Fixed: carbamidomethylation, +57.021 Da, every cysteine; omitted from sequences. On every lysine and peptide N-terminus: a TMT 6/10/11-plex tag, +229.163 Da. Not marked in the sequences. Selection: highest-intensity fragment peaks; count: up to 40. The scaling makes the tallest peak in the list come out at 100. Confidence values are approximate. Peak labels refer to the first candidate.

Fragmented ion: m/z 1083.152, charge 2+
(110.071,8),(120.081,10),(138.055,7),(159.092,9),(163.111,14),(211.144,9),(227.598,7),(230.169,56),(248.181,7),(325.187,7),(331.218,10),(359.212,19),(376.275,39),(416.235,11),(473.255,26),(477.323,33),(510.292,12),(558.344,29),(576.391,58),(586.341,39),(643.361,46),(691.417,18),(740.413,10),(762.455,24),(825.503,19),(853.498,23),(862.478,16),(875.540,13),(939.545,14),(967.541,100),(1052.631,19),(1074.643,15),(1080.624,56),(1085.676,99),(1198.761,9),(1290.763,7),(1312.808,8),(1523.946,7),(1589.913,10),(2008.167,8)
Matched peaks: y1+ = 376.275, y2+ = 477.323, y3+ = 576.391, y4+ = 691.417, y5+ = 762.455, y6+ = 875.540, y8+ = 1085.676, y9+ = 1198.761, y10+ = 1312.808, b1+ = 359.212, b2+ = 416.235, b3+ = 473.255, b4+ = 586.341, b5+ = 643.361, b6+ = 740.413, b7+ = 853.498, b8+ = 967.541, b9+ = 1080.624, b11+ = 1290.763, b14+ = 1589.913, a1+ = 331.218, a4+ = 558.344, a7+ = 825.503, a8+ = 939.545, a9+ = 1052.631, precursor-NH3++ = 1074.643, int. PL = 211.144, int. PLN = 325.187, int. PLLAD = 510.292, tag ion = 230.169
Ranking:
  EGGLGPLNIPLLADVTK - confident, 99%
Modifications: only the fixed ones; Elemental formula: C93[13C]8H171N21[15N]2O28; Explained intensity: 90%; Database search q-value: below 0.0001; From protein: Peroxiredoxin-2 (Prdx2, Q61171); Residues: 93-109; Taxon: Mus musculus; Order taken from the database: P10-L11

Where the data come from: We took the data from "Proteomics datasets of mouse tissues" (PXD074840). Source organism: Mus musculus. The sample: strain: C57BL/6N; sex: male and female mixed in TMT set. Proteolysis was carried out with trypsin. The mass spectrometer used was Orbitrap Exploris 240, with HCD as the fragmentation method.